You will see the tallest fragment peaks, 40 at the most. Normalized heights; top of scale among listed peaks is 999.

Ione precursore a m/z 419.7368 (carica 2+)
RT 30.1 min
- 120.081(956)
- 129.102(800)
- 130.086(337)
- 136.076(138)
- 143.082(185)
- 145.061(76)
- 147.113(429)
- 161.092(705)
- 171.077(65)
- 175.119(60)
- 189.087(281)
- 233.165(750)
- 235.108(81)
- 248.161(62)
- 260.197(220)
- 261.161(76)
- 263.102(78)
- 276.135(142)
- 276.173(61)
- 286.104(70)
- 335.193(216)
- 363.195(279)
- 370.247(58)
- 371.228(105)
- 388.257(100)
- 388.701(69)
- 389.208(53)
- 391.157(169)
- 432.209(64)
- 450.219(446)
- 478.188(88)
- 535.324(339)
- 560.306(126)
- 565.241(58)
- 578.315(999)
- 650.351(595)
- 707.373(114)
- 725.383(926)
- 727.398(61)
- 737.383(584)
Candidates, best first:
1. LFKDSTK, probability 99%
Modified residues: none
Chemical formula: C38H63N9O12
Monoisotopic mass: 837.4596 Da
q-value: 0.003
Cleavage: one end was not made by the enzyme
Order not shown by the fragments: none
Explained peaks:
120.08: immonium F
129.10: y1-H2O
130.09: y1-NH3
147.11: y1
161.09: int(ST-CO)
171.08: int(ST-H2O)
189.09: int(ST)
233.17: a2
248.16: y2
261.16: b2
276.17: int(FK)
335.19: y3
363.20: y6++
432.21: y4-H2O
450.22: y4
560.31: y5-H2O
578.32: y5
707.37: y6-H2O
725.38: y6

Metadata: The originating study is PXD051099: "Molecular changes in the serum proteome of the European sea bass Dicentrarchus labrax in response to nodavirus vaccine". Biological source: Dicentrarchus labrax. The sample was digested using trypsin. Mass spectrometer used: Orbitrap Exploris 480.